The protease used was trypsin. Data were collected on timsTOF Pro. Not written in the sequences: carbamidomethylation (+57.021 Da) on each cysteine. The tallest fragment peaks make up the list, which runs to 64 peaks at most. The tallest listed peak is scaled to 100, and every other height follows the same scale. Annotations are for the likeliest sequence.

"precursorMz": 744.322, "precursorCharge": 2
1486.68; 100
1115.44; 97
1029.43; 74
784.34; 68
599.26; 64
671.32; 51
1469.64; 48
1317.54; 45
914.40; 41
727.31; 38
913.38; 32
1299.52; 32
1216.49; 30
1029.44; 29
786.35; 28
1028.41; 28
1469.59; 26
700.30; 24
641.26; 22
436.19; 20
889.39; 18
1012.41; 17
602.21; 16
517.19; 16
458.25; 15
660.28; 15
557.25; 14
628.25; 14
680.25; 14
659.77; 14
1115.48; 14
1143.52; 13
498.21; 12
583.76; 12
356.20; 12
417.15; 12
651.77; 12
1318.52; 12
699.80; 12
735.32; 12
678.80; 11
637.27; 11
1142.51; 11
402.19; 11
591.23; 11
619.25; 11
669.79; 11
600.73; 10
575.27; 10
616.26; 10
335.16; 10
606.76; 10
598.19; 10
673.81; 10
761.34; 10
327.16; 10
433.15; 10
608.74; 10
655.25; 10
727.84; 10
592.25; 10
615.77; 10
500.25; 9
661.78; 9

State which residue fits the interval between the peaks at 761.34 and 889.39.
The step is 128.05; glutamine (Q) has residue mass 128.06 and matches it.

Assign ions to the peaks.
436.19 y3 +TCR, 599.26 y4 +Y, 727.31 y5 +Q, 784.34 y6 +G, 913.38 y7 +E, 1028.41 y8 +D, 1115.44 y9 +S, 1216.49 y10 +T, 608.74 y10^2, 1317.54 y11 +T, 575.27 b6, 761.34 b8 +EG, 889.39 b9 +Q, 1299.52 y11-18, 699.80 y12-18^2, 700.30 y12-17^2, 557.25 b6-18, 735.32 precursor-18^2, 433.15 int TSDE

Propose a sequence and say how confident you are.
1) AVTTSDEGQYTCR (99%)

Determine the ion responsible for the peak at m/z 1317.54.
The annotation at m/z 1317.54 is y11, which stands for the last 11 residues (TTSDEGQYTCR), charge 1+.

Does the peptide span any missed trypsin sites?
Zero missed sites.

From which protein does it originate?
Basement membrane-specific heparan sulfate proteoglycan core protein-like isoform X1 (LOC113096659, A0A6P6PBA6, Carassius auratus), residues 198 to 210 (shared; other genes: 6).

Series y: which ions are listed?
y3, y4, y5, y6, y7, y8, y9, y10 and y11.